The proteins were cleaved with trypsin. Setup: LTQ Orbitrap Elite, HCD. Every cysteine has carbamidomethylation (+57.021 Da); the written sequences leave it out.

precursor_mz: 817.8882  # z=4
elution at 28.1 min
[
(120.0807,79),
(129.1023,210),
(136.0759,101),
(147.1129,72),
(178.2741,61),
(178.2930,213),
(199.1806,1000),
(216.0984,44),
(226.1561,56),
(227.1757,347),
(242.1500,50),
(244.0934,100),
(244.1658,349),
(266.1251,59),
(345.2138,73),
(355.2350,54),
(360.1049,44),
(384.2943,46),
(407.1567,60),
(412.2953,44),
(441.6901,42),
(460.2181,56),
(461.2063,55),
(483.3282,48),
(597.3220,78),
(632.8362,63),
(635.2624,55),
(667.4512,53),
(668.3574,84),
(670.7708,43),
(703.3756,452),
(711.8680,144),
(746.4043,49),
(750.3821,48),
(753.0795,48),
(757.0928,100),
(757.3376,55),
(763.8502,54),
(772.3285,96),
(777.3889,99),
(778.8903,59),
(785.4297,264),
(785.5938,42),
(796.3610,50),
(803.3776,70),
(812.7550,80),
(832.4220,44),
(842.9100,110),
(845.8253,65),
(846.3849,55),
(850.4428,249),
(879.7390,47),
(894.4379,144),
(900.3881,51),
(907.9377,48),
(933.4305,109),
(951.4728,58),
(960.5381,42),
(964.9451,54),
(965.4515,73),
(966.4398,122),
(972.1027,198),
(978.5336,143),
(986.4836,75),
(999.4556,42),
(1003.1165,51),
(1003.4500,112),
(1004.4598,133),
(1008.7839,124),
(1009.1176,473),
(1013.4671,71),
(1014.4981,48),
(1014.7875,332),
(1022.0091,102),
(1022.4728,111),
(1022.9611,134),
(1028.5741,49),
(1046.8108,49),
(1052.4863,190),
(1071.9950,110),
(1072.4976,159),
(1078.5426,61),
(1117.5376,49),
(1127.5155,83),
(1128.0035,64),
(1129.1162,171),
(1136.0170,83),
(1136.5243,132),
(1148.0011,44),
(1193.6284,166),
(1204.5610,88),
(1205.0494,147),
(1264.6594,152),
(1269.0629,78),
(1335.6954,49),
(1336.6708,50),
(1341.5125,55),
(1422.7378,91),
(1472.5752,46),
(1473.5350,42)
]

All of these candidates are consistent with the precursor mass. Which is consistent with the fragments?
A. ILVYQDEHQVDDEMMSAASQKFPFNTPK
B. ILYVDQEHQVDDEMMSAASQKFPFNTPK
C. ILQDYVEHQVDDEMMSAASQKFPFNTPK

C
Ion types: b and y; matched: 28 for A, 28 for B and 30 for C.

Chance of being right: 99%
Annotation: 120.0807 = imm. F | 129.1023 = y1-H2O | 136.0759 = imm. Y | 147.1129 = y1 | 199.1806 = a2 | 216.0984 = SQ internal | 226.1561 = y2-H2O | 227.1757 = b2 | 242.1500 = LQ internal | 244.0934 = QD internal | 244.1658 = y2 | 266.1251 = HQ internal | 345.2138 = y3 | 355.2350 = b3 | 360.1049 = DDE internal | 407.1567 = QDY internal | 460.2181 = PFNT internal | 597.3220 = y10²⁺ | 632.8362 = y11²⁺ | 668.3574 = y12²⁺ | 703.3756 = y6 | 711.8680 = y13²⁺ | 777.3889 = y14²⁺ | 803.3776 = y21³⁺ | 832.4220 = y7-H2O | 842.9100 = y15²⁺ | 846.3849 = y22³⁺ | 850.4428 = y7 | 960.5381 = y8-H2O | 964.9451 = y17²⁺ | 965.4515 = y17²⁺+i | 972.1027 = y25³⁺ | 978.5336 = y8 | 1009.1176 = b26³⁺ | 1013.4671 = y18-H2O²⁺ | 1014.7875 = y26³⁺ | 1022.4728 = y18²⁺ | 1052.4863 = y27³⁺ | 1071.9950 = y19²⁺ | 1072.4976 = y19²⁺+i | 1127.5155 = y20-NH3²⁺ | 1136.0170 = y20²⁺ | 1136.5243 = y20²⁺+i | 1193.6284 = y10 | 1204.5610 = y21²⁺ | 1264.6594 = y11 | 1269.0629 = y22²⁺ | 1335.6954 = y12 | 1422.7378 = y13
Probably mixed in: KGLIAAICAGPTALLAHEVGFGCK, charge 3, m/z 818.77; its peaks: 483.3282 = b5 | 667.4512 = b7 | 796.3610 = y7 | 1004.4598 = y9 | 1117.5376 = y10